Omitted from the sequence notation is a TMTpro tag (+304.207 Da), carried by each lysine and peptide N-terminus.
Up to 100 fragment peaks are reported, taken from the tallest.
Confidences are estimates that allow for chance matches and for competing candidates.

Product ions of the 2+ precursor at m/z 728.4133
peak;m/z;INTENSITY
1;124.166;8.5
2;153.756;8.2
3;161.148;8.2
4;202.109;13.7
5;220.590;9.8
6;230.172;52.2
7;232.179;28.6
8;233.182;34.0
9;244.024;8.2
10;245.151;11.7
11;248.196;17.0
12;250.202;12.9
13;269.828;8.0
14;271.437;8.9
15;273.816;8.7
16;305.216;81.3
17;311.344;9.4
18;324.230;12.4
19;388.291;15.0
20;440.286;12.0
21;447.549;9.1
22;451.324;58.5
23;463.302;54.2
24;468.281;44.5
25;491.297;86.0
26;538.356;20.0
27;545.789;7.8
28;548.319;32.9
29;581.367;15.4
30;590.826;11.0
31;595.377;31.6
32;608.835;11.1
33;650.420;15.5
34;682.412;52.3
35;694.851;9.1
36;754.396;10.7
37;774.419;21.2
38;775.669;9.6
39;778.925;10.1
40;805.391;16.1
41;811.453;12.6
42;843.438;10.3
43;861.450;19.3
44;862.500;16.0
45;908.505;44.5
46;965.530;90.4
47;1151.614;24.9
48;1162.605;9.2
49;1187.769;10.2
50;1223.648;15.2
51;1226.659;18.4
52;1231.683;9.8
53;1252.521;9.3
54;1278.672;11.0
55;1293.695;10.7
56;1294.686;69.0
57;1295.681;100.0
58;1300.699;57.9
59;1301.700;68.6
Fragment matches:
451.32,y1
538.36,y2
595.38,y3
682.41,y4
811.45,y5
908.51,y6
965.53,y7
491.30,b1
548.32,b2
774.42,b4
861.45,b5
843.44,b5-H2O
463.30,a1
305.22,intact tag
Sequences that fit:
- WGPESGSK (prob. 99%)
Mods: only the fixed ones
Elemental formula: C53[13C]14H104N12[15N]4O19
Error: +7.3 ppm
Intensity explained: 41%
Backbone bonds with an ion: 7 of 7
Precursor neutral mass: 1454.812 Da
Residues the ladder does not order: none

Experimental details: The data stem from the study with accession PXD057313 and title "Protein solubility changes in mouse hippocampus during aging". The sample was prepared from Mus musculus. The protease used was trypsin. Instrument: Orbitrap Exploris 480, HCD.